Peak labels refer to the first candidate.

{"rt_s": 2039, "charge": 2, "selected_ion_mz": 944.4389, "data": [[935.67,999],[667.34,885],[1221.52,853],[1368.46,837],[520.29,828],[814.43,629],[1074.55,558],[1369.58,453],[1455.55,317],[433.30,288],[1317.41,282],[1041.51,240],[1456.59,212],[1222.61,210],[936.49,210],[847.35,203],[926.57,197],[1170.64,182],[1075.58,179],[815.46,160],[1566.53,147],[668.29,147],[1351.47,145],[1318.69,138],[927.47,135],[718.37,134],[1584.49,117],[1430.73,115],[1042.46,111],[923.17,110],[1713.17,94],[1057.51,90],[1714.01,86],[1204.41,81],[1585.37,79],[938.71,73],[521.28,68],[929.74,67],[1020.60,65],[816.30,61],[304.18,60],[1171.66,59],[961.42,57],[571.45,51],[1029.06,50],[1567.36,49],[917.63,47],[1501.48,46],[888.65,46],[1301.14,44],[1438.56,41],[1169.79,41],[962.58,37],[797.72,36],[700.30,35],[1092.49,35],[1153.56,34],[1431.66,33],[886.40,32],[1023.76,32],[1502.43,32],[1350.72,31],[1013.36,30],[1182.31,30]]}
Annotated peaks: 304.18 is y2, 433.30 is y3, 520.29 is y4, 571.45 is b6, 667.34 is y5, 668.29 is y5 M+1, 700.30 is b7-H2O, 718.37 is b7, 814.43 is y6, 815.46 is y6 M+1, 847.35 is b8, 927.47 is y7, 935.67 is parent-H2O++, 961.42 is b9, 962.58 is b9 M+1, 1041.51 is y8, 1042.46 is y8 M+1, 1057.51 is b10-NH3, 1074.55 is b10, 1075.58 is b10 M+1, 1153.56 is y9-NH3, 1170.64 is y9, 1171.66 is y9 M+1, 1221.52 is b11, 1222.61 is b11 M+1, 1350.72 is b12-H2O, 1430.73 is y11, 1431.66 is y11 M+1, 1438.56 is b13-NH3, 1455.55 is b13, 1456.59 is b13 M+1
Ranking:
* DAAEALFQ(+0.98)NLFFSEER, confident, 99%
Modified residues: deamidation on Q8
Molecular formula: C85H122N20O29
Theoretical neutral mass: 1886.8687 Da
Share of listed intensity explained: 67%
Observed mass: 1886.863 Da

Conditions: Cleaved with trypsin. Fragmentation by CID; spectra measured on LTQ Orbitrap. Fragments were measured at unit resolution, so match them within 0.5 m/z.